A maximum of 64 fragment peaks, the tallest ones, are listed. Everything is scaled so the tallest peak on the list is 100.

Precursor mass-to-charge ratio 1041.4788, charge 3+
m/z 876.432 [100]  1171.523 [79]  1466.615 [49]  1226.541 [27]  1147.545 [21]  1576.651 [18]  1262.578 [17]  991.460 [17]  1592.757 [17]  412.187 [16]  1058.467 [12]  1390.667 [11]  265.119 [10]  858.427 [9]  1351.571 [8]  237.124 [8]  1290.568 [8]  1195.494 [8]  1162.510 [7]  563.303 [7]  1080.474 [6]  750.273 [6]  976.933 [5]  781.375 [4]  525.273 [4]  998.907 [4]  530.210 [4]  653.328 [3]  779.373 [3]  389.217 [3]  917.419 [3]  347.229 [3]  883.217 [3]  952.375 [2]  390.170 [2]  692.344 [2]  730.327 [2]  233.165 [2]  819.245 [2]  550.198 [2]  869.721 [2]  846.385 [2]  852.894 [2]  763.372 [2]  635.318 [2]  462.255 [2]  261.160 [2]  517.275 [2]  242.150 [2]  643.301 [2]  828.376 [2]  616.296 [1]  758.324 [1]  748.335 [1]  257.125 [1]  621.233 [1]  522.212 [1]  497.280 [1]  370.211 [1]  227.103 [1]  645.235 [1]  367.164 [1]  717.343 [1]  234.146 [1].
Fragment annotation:
| m/z | ion |
|---|---|
| 234.146 | y2+ |
| 347.229 | y3+ |
| 462.255 | y4+ |
| 563.303 | y5+ |
| 692.344 | y6+ |
| 779.373 | y7+ |
| 876.432 | y8+ |
| 991.460 | y9+ |
| 1147.545 | y11+ |
| 1262.578 | y12+ |
| 1390.667 | y13+ |
| 1592.757 | y15+ |
| 976.933 | y18++ |
| 1058.467 | y19++ |
| 1171.523 | y21++ |
| 265.119 | b2+ |
| 412.187 | b3+ |
| 525.273 | b4+ |
| 653.328 | b5+ |
| 781.375 | b6+ |
| 858.427 | y8-H2O+ |
| 852.894 | y16-NH3++ |
| 1162.510 | y21-H2O++ |
| 1226.541 | y22-H2O++ |
| 1290.568 | y23-H2O++ |
| 635.318 | b5-H2O+ |
| 763.372 | b6-H2O+ |
| 237.124 | a2+ |
| 227.103 | int. PE |
| 233.165 | int. FL-CO |
| 242.150 | int. LQ |
| 257.125 | int. QQ |
| 261.160 | int. FL |
| 370.211 | int. LQQ |
| 389.217 | int. FLQ |
| 517.275 | int. FLQQ |
| 530.210 | int. PSETD |
| 550.198 | int. PEYC(cam) |
| 621.233 | int. PEYC(cam)A |
| 750.273 | int. PEYC(cam)AE |
Peptide call: TYFLQQPEYC(cam)AETTKDGVDPSETDLSK
Match confidence: firm
Close rivals: n/a
Modified residues: carbamidomethylation on C10
Cleavages seen: 19 of 26
Measured neutral mass: 3121.415 Da

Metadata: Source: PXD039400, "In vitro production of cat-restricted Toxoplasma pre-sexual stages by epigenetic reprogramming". Species listed for the study: Homo sapiens and Toxoplasma gondii RH. Sample details: strain: RH AP2XII-1 mAID / AP2XI-2 mAID; material: infected human foreskin fibroblast cells; genotype: AP2XII-1 and AP2XI-2 conditional double knockdown (auxin-inducible degron); treatment: indole-3-acetic acid (AP2 depletion); time: 48 h; medium: DMEM with 10% fetal bovine serum. Proteins were cut into peptides with trypsin. Mass spectrometer used: Q Exactive HF.